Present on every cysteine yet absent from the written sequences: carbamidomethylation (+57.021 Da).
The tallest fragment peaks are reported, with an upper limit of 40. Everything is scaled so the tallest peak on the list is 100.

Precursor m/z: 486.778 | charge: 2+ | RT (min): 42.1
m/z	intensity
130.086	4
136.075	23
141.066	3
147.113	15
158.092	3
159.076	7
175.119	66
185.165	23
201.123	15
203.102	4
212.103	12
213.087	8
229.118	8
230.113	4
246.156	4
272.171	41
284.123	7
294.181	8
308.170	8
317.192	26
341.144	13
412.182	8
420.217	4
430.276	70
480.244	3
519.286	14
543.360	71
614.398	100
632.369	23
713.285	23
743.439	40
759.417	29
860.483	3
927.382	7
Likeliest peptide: AGTEAILAAR
Probability correct: 99%
Chemical formula: C41H73N13O14
Monoisotopic mass: 971.5400 Da
Bond coverage: 7 of 9
Neutral mass: 971.541 Da
Labelled peaks: 614.398: y6 | 543.360: y5 | 430.276: y4 | 175.119: y1 | 743.439: y7 | 317.192: y3 | 341.144: b4-H2O | 212.103: b3-H2O | 412.182: b5-H2O | 159.076: int GT | 246.156: y2 | 230.113: b3 | 141.066: int GT-H2O | 158.092: y1-NH3

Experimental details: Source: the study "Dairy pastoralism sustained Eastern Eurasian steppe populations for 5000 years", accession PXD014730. Protein digestion was performed with trypsin. Mass spectrometer used: Q Exactive.